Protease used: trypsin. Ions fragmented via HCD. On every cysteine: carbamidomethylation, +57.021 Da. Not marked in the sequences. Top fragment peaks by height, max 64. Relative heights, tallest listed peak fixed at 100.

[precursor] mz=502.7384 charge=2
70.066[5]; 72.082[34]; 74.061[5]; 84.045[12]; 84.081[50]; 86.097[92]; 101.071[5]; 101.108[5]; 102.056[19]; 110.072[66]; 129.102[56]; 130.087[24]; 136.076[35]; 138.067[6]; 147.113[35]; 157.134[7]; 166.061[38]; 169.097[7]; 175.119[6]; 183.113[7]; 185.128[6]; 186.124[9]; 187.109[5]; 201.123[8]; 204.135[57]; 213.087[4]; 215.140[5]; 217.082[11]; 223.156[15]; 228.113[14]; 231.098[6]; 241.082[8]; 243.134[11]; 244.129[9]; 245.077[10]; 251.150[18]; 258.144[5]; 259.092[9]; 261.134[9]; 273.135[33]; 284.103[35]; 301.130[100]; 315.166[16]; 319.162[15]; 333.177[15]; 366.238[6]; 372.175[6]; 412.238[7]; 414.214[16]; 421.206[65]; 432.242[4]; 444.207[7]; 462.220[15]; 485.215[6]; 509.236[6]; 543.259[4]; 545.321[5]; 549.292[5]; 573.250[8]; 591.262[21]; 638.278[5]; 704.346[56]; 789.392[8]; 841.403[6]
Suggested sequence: YHLEEEGK
Confidence: almost certain, 99%
PTMs: none; Explained intensity: 76%; Bond coverage: 7 of 7; Residues whose order the peaks leave open: none
Fragment ions: 84.05 is imm E-H2O; 84.08 is imm K-NH3; 86.10 is imm L/I; 101.11 is imm K; 102.06 is imm E; 110.07 is imm H; 129.10 is y1-H2O; 130.09 is y1-NH3; 136.08 is imm Y; 147.11 is y1; 186.12 is y2-H2O; 187.11 is y2-NH3; 204.14 is y2; 215.14 is internal LE-CO; 223.16 is internal HL-CO; 231.10 is internal EE-CO; 241.08 is internal EE-H2O; 243.13 is internal LE; 251.15 is internal HL; 259.09 is internal EE; 273.14 is a2; 301.13 is b2; 315.17 is y3-H2O; 333.18 is y3; 372.18 is internal LEE; 414.21 is b3; 421.21 is y7 2+; 444.21 is y4-H2O; 462.22 is y4; 509.24 is internal HLEE; 543.26 is b4; 573.25 is y5-H2O; 591.26 is y5; 704.35 is y6; 841.40 is y7